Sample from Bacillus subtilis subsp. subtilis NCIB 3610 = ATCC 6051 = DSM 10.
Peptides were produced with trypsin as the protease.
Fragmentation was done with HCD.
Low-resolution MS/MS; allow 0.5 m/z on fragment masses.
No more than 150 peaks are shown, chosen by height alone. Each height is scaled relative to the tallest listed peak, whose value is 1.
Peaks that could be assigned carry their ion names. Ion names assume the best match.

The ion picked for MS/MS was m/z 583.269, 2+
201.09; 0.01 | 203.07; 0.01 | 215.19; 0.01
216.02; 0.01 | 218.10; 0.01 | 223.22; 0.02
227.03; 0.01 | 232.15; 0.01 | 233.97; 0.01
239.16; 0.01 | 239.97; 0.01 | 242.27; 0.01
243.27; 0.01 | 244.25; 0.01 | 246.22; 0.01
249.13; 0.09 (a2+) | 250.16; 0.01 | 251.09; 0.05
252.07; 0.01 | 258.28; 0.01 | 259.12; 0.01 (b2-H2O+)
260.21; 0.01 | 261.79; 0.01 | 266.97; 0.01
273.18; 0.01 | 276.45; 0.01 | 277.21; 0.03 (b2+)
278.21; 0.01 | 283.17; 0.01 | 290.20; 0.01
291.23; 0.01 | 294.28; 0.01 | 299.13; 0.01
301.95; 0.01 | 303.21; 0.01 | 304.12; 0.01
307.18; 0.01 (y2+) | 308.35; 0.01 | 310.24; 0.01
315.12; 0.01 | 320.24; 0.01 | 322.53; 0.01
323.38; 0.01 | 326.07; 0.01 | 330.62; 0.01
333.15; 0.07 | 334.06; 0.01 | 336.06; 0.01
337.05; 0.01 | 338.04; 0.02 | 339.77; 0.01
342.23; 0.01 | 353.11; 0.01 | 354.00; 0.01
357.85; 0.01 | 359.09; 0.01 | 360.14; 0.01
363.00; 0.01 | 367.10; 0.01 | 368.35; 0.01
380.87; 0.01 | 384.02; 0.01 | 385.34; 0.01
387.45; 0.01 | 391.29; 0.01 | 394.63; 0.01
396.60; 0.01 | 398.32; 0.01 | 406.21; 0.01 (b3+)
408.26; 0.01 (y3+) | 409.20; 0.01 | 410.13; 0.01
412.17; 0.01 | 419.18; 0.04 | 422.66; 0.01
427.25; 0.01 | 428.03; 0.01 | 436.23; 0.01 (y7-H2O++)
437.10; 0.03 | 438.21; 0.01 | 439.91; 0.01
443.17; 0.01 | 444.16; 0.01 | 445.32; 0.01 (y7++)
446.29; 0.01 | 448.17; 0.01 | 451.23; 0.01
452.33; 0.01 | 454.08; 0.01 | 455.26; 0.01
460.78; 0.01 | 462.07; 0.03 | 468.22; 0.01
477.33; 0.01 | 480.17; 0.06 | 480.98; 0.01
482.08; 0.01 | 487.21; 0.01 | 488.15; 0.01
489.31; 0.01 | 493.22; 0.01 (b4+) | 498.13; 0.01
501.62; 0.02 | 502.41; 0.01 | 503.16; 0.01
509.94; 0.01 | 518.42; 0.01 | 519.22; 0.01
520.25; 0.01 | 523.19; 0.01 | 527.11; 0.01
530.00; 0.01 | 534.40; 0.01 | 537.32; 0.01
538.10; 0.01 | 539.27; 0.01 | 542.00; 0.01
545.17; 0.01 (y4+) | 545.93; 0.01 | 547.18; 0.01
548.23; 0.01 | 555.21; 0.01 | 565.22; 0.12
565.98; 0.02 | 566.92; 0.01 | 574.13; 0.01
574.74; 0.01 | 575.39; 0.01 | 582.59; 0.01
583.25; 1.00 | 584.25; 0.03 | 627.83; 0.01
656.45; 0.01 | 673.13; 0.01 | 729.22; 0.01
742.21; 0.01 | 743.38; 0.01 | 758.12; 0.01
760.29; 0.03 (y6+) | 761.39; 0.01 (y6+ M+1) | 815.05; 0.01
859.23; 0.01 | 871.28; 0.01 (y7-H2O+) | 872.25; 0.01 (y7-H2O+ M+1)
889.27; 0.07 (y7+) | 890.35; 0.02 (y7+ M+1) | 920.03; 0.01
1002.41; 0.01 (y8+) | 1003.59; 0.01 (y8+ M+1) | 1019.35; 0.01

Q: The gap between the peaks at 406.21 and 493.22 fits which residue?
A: The residue matching the gap of 87.01 is serine (S), residue mass 87.03.

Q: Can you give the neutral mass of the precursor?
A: Subtract 1.00728 from the m/z and multiply the result by 2: 1164.523 Da.

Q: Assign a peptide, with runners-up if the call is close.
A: YLESQHTC[+57.0215]K
Reliability: secure
Not ruled out: none in contention

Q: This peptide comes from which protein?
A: Polyketide biosynthesis acyltransferase homolog PksD (pksD, O34877), residues 261 to 269.

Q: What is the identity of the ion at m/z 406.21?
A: m/z 406.21, ion b3+, the first 3 residues (YLE), charge 1+.

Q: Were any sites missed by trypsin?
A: Zero missed sites.

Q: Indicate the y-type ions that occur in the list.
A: y2, y3, y4, y6, y7 and y8.